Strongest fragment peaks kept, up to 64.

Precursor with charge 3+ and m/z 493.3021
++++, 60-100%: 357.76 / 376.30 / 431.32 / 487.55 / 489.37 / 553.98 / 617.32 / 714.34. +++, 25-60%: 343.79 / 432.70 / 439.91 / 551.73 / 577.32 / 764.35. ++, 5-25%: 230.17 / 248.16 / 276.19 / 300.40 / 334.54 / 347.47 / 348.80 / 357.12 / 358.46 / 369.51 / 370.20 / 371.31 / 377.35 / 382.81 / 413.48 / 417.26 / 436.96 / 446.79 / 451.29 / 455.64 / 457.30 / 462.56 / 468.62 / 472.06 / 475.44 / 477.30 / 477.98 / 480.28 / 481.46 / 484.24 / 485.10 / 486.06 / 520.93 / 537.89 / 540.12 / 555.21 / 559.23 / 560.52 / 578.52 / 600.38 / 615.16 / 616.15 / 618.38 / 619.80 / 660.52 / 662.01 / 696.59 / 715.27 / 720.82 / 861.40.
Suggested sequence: (+229.16)-FLSHFQIK(+229.16)
Confidence: 99%
Modified residues: a TMT 6/10/11-plex tag on the N-terminus and a TMT 6/10/11-plex tag on K8 | Protein's organism: Paratrimastix pyriformis | Residues whose order the peaks leave open: F1-S3
Peak identities: 357.76 [b4 2+], 376.30 [y1], 377.35 [y1 M+1], 382.81 [y4 2+], 431.32 [b5 2+], 451.29 [y5 2+], 487.55 [precursor-H2O 3+], 489.37 [y2], 551.73 [b7 2+ or y7 2+], 559.23 [b3-H2O], 577.32 [b3], 600.38 [y3-NH3], 617.32 [y3], 618.38 [y3 M+1], 714.34 [b4], 715.27 [b4 M+1], 764.35 [y4], 861.40 [b5]

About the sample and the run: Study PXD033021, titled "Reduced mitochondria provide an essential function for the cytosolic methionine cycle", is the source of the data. Species: Paratrimastix pyriformis. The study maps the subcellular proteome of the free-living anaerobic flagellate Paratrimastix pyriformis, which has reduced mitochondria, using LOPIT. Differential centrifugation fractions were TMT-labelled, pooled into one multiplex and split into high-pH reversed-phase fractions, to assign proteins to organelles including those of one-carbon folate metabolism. Recorded for this sample: material: cells; tmt channels: differential centrifugation subcellular fractions (LOPIT). Proteins were digested with trypsin. For these measurements the instrument was Orbitrap Fusion and fragmentation was done by CID. Low-resolution MS/MS; allow 0.5 m/z on fragment masses.